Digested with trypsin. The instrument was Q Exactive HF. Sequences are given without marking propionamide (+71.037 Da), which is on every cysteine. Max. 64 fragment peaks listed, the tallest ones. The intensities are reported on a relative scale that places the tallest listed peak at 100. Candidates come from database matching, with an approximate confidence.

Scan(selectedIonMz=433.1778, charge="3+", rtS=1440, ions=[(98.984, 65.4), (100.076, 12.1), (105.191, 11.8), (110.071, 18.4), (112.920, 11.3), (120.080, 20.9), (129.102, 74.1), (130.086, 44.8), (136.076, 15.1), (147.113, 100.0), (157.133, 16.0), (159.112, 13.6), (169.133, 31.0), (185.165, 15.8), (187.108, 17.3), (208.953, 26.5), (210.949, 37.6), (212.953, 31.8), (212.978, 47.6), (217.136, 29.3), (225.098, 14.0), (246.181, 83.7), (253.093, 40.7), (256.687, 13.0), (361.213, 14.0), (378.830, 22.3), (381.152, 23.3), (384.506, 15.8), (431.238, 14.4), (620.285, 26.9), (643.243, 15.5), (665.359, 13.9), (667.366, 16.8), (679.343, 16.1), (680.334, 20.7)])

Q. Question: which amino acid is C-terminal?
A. K = lysine.

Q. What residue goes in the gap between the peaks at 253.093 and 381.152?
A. Delta = 128.059; match: glutamine (Q) (residue mass 128.059).

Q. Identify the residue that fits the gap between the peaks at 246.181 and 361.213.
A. A gap of 115.032 fits aspartate (D), residue mass 115.027.

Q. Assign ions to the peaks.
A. 147.113 -> y(1) +K, 246.181 -> y(2) +V, 361.213 -> y(3) +D, 253.093 -> b(2) +DH, 381.152 -> b(3) +Q, 643.243 -> b(5) +FD, 129.102 -> y(1)-H2O, 130.086 -> y(1)-NH3, 225.098 -> a(2), 110.071 -> immonium H, 120.080 -> immonium F

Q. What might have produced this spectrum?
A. DHQFDM(ox)M(ox)DVK
Match probability: 0.99

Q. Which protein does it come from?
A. NADH dehydrogenase [ubiquinone] 1 alpha subcomplex assembly factor 4 (NDUFAF4, A4FUH5), residues 98 to 107.

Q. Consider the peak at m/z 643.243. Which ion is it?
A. Identity of m/z 643.243: b(5) - the first 5 residues (DHQFD), charge 1+.

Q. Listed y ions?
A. y1, y2 and y3.

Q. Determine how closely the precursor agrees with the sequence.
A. The computed m/z is 433.1778; the error is therefore +0.1 ppm.